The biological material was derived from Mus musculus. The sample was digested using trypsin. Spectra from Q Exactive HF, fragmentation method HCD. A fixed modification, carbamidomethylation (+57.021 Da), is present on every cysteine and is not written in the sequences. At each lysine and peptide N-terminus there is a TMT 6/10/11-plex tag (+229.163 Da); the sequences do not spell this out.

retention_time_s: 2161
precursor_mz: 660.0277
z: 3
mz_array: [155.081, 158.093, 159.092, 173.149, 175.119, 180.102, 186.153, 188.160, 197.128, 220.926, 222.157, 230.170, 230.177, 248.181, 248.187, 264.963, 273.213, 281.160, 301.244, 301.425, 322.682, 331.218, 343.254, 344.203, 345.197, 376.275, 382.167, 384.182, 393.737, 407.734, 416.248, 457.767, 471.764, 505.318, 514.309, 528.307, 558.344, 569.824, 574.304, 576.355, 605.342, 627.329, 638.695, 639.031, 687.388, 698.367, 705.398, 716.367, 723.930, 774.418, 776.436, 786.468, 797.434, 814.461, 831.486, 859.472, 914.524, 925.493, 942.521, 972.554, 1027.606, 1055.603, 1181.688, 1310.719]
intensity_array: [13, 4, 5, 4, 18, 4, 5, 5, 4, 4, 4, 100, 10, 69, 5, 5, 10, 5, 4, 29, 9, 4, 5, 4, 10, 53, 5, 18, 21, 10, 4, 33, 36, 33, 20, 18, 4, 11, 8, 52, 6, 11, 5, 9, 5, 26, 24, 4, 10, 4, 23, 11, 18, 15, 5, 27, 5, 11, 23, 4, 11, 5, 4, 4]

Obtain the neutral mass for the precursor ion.
1977.061 Da [(m/z − 1.00728) × 3].

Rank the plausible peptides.
EREAVQLM[Oxidation]AEAEK - confident

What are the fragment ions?
whole tag at 230.170; b3++ at 322.682; a1 at 331.218; y1 at 376.275; b5++ at 407.734; b6++ at 471.764; y2 at 505.318; b7++ at 528.307; y3-H2O at 558.344; y3 at 576.355; b3-NH3 at 627.329; precursor-CH4SO+++ at 638.695; precursor-CH4SO+++ isotope at 639.031; y4-H2O at 687.388; b4-NH3 at 698.367; y4 at 705.398; y5 at 776.436; a5 at 786.468; b5-NH3 at 797.434; b5 at 814.461; y6-CH4SO at 859.472; a6 at 914.524; b6-NH3 at 925.493; b6 at 942.521; y7-CH4SO at 972.554; a7 at 1027.606; b7 at 1055.603

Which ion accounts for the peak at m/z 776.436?
m/z 776.436 = y5; the last 5 residues (AEAEK), charge 1+.

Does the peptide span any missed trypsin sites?
1 in total, after R2.

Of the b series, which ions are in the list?
b3, b5, b6 and b7.